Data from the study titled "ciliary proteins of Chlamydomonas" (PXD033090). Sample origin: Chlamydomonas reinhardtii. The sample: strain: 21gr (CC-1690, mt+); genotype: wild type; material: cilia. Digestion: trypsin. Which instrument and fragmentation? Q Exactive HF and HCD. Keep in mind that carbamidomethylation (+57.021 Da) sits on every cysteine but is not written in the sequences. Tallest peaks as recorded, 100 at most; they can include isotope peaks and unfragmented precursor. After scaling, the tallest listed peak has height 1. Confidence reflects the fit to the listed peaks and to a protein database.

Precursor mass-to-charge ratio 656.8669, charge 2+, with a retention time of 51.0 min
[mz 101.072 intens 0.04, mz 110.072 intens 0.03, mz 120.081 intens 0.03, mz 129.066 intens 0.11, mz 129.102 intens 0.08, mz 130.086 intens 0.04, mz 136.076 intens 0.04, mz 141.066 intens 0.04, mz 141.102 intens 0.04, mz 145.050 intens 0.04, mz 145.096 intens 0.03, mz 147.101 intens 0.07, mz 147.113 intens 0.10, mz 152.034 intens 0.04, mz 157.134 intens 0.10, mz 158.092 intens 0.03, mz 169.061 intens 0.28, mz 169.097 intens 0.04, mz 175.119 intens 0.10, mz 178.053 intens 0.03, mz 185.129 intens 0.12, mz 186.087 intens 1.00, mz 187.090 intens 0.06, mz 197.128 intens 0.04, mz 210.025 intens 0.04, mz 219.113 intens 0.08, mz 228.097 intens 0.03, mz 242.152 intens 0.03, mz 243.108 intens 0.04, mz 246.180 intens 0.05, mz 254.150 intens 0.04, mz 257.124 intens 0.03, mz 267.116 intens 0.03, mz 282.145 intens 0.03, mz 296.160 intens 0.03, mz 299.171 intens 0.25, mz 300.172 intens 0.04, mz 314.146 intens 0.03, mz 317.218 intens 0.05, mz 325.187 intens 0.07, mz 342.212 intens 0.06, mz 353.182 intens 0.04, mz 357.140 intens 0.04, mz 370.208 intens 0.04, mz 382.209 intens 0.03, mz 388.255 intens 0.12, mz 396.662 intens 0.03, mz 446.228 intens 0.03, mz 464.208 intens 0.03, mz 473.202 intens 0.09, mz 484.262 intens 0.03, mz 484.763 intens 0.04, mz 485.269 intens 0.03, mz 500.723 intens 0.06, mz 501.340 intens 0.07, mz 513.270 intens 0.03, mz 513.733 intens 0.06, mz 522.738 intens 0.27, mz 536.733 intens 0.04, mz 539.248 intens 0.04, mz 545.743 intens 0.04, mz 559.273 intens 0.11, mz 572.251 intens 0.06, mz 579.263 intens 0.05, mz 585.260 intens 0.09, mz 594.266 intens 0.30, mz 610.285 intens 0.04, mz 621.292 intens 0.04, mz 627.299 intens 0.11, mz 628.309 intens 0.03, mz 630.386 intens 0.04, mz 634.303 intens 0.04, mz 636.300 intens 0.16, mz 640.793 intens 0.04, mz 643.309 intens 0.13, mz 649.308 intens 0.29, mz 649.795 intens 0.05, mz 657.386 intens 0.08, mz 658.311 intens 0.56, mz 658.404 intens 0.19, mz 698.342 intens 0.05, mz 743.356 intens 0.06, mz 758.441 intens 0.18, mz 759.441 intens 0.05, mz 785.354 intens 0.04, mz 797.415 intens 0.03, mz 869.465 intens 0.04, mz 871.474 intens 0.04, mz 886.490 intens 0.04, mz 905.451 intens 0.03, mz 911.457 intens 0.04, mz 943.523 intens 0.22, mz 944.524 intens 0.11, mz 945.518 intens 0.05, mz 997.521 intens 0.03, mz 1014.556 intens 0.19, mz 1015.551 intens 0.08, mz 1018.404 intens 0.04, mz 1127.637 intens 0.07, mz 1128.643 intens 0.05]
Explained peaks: 101.072 [imm. Q]; 129.066 [int. AG]; 129.102 [y1-H2O]; 130.086 [y1-NH3]; 147.113 [y1]; 157.134 [int. LA-CO]; 158.092 [a2]; 169.061 [b2-NH3]; 185.129 [int. LA]; 186.087 [b2]; 187.090 [b2 isotope]; 242.152 [int. QL]; 243.108 [int. GQG]; 246.180 [y2]; 257.124 [int. AGQ]; 282.145 [b3-NH3]; 299.171 [b3]; 300.172 [b3 isotope]; 314.146 [int. AGQG]; 317.218 [y3]; 342.212 [y7-H2O^2+]; 353.182 [b4-NH3]; 370.208 [b4]; 388.255 [y4]; 501.340 [y5]; 630.386 [y6]; 758.441 [y8]; 759.441 [y8 isotope]; 869.465 [y9-NH3]; 886.490 [y9]; 943.523 [y10]; 944.524 [y10 isotope]; 997.521 [y11-NH3]; 1014.556 [y11]; 1015.551 [y11 isotope]; 1127.637 [y12]; 1128.643 [y12 isotope]
Proposed peptide: GQLAGQGAELAAVK, confident, 99%
Mods: none
Molecular formula: C56H97N17O19
Calculated monoisotopic mass: 1311.7147 Da
Precursor error: +3.5 ppm
Bonds covered: 11 of 13
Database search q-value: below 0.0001
From protein: Uncharacterized protein (CHLRE_18g749797v5, A0A2K3CNK3)
Organism: Chlamydomonas reinhardtii
Stretches of unproven order: G1-Q2, G7-A8